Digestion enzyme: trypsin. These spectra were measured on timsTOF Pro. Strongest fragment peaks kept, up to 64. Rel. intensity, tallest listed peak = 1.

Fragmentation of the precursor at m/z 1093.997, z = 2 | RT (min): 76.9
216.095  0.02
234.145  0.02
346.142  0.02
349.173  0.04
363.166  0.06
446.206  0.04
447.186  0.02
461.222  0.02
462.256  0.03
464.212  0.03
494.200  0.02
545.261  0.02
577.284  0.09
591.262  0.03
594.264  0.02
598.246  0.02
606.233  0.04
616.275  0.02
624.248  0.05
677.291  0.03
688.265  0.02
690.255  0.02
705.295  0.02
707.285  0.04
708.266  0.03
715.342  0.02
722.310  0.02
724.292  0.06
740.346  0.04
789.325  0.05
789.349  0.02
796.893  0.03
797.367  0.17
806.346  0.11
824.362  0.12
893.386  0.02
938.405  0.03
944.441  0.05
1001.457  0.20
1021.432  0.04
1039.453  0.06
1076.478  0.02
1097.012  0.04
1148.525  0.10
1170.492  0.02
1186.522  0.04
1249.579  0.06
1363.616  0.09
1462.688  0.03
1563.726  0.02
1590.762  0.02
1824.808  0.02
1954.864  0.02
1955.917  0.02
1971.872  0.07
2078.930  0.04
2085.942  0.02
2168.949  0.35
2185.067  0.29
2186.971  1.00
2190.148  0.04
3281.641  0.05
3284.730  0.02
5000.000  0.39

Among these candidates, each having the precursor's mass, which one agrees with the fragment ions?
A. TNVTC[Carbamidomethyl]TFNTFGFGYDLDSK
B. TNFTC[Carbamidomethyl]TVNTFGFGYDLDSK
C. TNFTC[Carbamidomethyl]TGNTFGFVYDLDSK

B, sequence TNFTC[Carbamidomethyl]TVNTFGFGYDLDSK. The number of matched b and y ions is 19 for A, 24 for B and 14 for C.

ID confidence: 99%
Ions assigned: 234.145 = y2, 349.173 = y3, 462.256 = y4, 577.284 = y5, 740.346 = y6, 797.367 = y7, 944.441 = y8, 1001.457 = y9, 1148.525 = y10, 1249.579 = y11, 1363.616 = y12, 1462.688 = y13, 1563.726 = y14, 1824.808 = y16, 1971.872 = y17, 2085.942 = y18, 216.095 = b2, 363.166 = b3, 464.212 = b4, 624.248 = b5, 824.362 = b7, 938.405 = b8, 1039.453 = b9, 1186.522 = b10, 1954.864 = y17-NH3, 346.142 = b3-NH3, 446.206 = b4-H2O, 447.186 = b4-NH3, 606.233 = b5-H2O, 707.285 = b6-H2O, 708.266 = b6-NH3, 806.346 = b7-H2O, 1021.432 = b9-H2O, 2186.971 = parent